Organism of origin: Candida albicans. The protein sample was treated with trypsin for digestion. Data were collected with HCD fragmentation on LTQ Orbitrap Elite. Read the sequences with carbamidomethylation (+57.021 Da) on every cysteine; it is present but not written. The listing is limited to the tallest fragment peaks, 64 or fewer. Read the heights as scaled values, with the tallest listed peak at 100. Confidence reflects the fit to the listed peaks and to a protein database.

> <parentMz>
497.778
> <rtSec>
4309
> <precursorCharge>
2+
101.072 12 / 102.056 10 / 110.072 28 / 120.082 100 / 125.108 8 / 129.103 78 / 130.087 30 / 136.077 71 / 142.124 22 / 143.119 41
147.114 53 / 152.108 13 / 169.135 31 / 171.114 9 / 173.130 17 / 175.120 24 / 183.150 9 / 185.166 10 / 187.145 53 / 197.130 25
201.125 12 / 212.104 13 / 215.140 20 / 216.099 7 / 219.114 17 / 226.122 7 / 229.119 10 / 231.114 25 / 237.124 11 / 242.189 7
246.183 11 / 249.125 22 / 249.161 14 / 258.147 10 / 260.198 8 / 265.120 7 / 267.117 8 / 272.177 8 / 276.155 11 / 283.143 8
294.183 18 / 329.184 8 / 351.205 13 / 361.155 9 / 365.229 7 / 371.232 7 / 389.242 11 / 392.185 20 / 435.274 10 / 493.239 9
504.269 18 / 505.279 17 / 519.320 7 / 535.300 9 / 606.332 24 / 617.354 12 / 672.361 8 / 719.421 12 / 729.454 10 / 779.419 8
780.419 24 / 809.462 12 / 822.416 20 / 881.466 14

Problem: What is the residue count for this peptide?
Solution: It has 8 residues.

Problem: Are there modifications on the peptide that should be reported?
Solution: Nope.

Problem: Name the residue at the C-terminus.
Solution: The residue is lysine (K).

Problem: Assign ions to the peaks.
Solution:
- y(1), 147.114
- y(2), 276.155
- y(3), 389.242
- y(4), 504.269
- y(5), 617.354
- y(6), 780.419
- y(7), 881.466
- b(2), 215.140
- y(1)-H2O, 129.103
- y(1)-NH3, 130.087
- y(2)-H2O, 258.147
- y(3)-H2O, 371.232
- b(2)-H2O, 197.130
- a(2), 187.145
- YID internal, 392.185
- E immonium, 102.056
- Y immonium, 136.077

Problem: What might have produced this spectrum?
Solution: LTYIDLEK
Confidence: almost certain, 99%
Could also be: none found

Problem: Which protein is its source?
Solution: Phospholipid:diacylglycerol acyltransferase (LRO1, A0A1D8PCB0), residues 318 to 325.

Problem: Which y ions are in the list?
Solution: y1, y2, y3, y4, y5, y6 and y7.